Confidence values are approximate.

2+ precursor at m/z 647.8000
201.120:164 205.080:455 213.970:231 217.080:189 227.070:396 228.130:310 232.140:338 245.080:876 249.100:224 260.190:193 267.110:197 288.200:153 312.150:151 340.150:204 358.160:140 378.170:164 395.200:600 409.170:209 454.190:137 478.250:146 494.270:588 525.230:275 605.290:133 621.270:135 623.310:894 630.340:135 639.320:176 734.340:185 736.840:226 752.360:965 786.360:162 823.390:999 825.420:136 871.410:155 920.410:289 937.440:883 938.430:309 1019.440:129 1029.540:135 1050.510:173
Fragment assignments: y(2) (232.140), y(3) (395.200), y(4) (494.270), y(5) (623.310), y(6) (752.360), y(7) (823.390), y(8) (937.440), y(9) (1050.510), b(2) (245.080), b(3) (358.160), y(3)-NH3 (378.170), y(6)-H2O (734.340), y(8)-NH3 (920.410), b(2)-H2O (227.070), b(3)-H2O (340.150), b(4)-H2O (454.190), b(5)-H2O (525.230), a(2) (217.080)
Peptide call: EDLNAEEVYGR (prob. 99%)
Mods: none | Formula: C54H83N15O22 | Calculated mass: 1293.5837 Da | Error: +1.3 ppm | Intensity explained: 66% | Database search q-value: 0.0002 | Species: Rattus norvegicus | Neutral mass: 1293.585 Da | Peptide ends: one end was not made by the enzyme | Residues whose order the peaks leave open: E1-D2, G10-R11

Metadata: Source organism: Rattus norvegicus. The study compares the hepatotoxicity of 3-n-butylphthalide and its major metabolites in primary human and rat hepatocytes, and maps covalent protein adducts formed by the reactive metabolite 3-OH-NBP. It also tests whether glutathione or N-acetylcysteine reduces these adducts. The single deposited run appears to be a control sample from rat hepatocytes. The sample was digested using trypsin. Run on Q Exactive HF-X.